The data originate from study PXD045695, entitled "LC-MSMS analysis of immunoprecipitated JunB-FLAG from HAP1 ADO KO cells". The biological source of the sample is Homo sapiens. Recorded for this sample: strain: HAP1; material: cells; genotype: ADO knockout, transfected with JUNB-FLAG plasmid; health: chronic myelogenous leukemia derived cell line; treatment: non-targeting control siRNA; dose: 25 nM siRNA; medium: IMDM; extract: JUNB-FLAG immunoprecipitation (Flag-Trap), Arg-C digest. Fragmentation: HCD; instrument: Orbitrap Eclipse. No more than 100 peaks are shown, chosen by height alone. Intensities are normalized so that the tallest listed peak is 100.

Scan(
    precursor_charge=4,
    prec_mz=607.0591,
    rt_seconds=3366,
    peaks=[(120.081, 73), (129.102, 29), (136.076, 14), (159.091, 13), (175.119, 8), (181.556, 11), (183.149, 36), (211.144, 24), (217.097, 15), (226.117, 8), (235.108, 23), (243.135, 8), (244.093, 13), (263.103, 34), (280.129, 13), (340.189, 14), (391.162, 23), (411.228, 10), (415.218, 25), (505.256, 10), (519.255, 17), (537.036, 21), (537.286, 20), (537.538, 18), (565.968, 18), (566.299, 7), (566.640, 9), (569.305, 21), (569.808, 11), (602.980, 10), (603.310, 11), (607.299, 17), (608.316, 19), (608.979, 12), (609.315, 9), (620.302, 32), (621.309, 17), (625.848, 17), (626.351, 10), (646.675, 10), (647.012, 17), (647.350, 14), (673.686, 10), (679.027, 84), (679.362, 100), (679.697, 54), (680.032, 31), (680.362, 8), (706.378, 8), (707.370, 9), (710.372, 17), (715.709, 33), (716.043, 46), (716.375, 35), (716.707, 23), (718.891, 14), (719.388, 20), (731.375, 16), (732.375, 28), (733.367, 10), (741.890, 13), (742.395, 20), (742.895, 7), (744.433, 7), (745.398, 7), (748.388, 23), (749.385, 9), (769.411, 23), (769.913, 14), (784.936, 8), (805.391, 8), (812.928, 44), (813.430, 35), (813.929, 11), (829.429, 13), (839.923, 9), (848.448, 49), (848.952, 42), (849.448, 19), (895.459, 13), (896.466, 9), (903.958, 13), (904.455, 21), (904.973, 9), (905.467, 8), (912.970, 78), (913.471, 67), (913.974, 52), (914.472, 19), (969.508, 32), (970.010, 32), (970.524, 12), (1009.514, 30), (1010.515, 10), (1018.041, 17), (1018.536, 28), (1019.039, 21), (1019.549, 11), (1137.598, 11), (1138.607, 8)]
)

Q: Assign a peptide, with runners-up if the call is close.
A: FDQPLEASTWLKNFKTTNER
Certainty: very high
Could also be: -

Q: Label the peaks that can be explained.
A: y17³⁺ isotope = 679.362; y17³⁺ = 679.027; y15²⁺ = 912.970; F immonium = 120.081; y15²⁺ isotope = 913.471; y17³⁺ 2nd isotope = 679.697; y15²⁺ 2nd isotope = 913.974; y14²⁺ = 848.448; y13²⁺ = 812.928; y14²⁺ isotope = 848.952; int(PL-CO) = 183.149; y13²⁺ isotope = 813.430; b2 = 263.103; y16²⁺ = 969.508; y16²⁺ isotope = 970.010; y5 = 620.302; y17³⁺ 3rd isotope = 680.032; y8 = 1009.514; y17²⁺ isotope = 1018.536; int(PL) = 211.144; b3 = 391.162; y6 = 748.388; y12²⁺ = 769.411; a2 = 235.108; y15-NH3²⁺ = 904.455; y17²⁺ 2nd isotope = 1019.039; y9²⁺ = 569.305; y11²⁺ isotope = 719.388; y15²⁺ 3rd isotope = 914.472; y14²⁺ 2nd isotope = 849.448; y14³⁺ = 565.968; y16³⁺ isotope = 647.012; y4 = 519.255; y10²⁺ = 625.848; y5 isotope = 621.309; y17²⁺ = 1018.041; y11-NH3²⁺ = 710.372; y6-NH3 = 731.375; int(PLE) = 340.189; y12²⁺ isotope = 769.913; y16³⁺ 2nd isotope = 647.350; y11²⁺ = 718.891; y15-H2O²⁺ = 903.958; W immonium = 159.091; y7 = 895.459; int(DQ) = 244.093; y15³⁺ = 608.979; y9²⁺ isotope = 569.808; y13²⁺ 2nd isotope = 813.929; y17²⁺ 3rd isotope = 1019.549; y9 = 1137.598; y8 isotope = 1010.515; y8²⁺ = 505.256; y10²⁺ isotope = 626.351; y16³⁺ = 646.675; int(PLEA) = 411.228; y15³⁺ isotope = 609.315; y14-NH3²⁺ = 839.923; y6 isotope = 749.385; y7 isotope = 896.466; y1 = 175.119; int(LE) = 243.135; y9 isotope = 1138.607; int(QP) = 226.117; y14³⁺ isotope = 566.299

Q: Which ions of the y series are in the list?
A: y1, y4, y5, y6, y7, y8, y9, y10, y11, y12, y13, y14, y15, y16 and y17.

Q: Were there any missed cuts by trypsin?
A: 2: after K12 and K15.

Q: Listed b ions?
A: b2 and b3.